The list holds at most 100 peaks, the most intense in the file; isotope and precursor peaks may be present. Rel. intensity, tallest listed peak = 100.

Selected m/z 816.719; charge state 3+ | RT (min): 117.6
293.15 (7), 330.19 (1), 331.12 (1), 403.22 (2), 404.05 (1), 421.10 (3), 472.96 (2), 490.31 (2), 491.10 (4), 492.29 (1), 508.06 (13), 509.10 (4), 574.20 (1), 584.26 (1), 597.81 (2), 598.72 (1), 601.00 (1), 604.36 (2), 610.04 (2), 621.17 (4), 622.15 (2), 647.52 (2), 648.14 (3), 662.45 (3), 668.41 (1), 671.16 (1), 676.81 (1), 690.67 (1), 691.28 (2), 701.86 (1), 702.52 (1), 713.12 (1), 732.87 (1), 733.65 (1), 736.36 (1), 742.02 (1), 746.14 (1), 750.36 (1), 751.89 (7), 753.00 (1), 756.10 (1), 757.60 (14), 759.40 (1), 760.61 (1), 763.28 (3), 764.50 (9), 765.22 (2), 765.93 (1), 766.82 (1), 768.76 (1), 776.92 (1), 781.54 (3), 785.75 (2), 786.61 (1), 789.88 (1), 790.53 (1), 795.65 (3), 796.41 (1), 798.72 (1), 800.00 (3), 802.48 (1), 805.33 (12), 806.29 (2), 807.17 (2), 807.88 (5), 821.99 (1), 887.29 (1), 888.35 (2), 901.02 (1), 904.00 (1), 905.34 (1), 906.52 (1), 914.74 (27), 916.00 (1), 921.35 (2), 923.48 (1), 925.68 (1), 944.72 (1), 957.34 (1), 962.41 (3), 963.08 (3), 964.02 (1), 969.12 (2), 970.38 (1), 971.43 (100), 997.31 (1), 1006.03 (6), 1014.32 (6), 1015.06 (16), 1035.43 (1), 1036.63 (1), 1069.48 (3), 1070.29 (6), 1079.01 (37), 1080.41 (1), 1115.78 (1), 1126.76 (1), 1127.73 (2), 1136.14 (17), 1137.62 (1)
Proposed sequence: (tmt)-C(cam)ALQGQGLHEGFNWLSQNC(cam)
Assignment confidence: almost certain
Monoisotopic mass: 2447.1313 Da
Matched intensity: 55%
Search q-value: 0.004
Species: Paratrimastix pyriformis
Precursor neutral mass: 2447.135 Da
Peak labels: 293.15 [y2], 421.10 [y3], 491.10 [y4-NH3], 492.29 [y4-NH3 isotope], 508.06 [y4], 509.10 [y4 isotope], 621.17 [y5], 622.15 [y5 isotope], 662.45 [b10^2+], 764.50 [b12^2+], 781.54 [y13^2+], 807.17 [y6], 914.74 [b14^2+], 921.35 [y7], 971.43 [b15^2+], 1014.32 [b16^2+], 1069.48 [b17-H2O^2+], 1079.01 [b17^2+]

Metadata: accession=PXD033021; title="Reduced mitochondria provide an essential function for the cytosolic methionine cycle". Species: Paratrimastix pyriformis. Conditions of this sample: material: cells; tmt channels: differential centrifugation subcellular fractions (LOPIT). Protease: trypsin. MS2 spectra: CID, acquired on Orbitrap Fusion. Fragment tolerance: 0.5 m/z.